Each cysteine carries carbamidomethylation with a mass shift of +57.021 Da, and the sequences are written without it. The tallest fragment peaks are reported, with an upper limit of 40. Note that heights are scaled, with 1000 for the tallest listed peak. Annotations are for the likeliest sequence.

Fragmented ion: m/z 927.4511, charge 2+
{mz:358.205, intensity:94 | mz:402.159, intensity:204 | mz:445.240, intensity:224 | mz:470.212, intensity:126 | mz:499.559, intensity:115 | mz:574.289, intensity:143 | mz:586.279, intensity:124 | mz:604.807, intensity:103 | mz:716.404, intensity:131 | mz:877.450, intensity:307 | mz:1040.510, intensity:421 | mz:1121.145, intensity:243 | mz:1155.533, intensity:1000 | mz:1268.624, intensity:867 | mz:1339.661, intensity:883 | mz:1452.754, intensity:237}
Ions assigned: y3 at 358.205; b4 at 402.159; y4 at 445.240; y5 at 574.289; b6 at 586.279; y8 at 877.450; y9 at 1040.510; y10 at 1155.533; y11 at 1268.624; y12 at 1339.661; y13 at 1452.754
Top candidate: SNAELALDYGFVESNPK - firm
Modifications: none | Calculated mass: 1852.8843 Da | Precursor mass error: +1.8 ppm | Cleavages seen: 9 of 16 | Measured neutral mass: 1852.888 Da

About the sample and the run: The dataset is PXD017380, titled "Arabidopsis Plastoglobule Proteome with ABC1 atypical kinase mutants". This sample is of Arabidopsis thaliana origin. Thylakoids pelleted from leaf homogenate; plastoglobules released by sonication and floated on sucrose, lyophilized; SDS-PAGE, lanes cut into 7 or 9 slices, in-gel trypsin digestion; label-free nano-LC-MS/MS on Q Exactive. The sample: strain: Col-0; time: 2.5 weeks growth; medium: soil, 16 hour photoperiod. The digesting enzyme was trypsin. Which instrument? Q Exactive.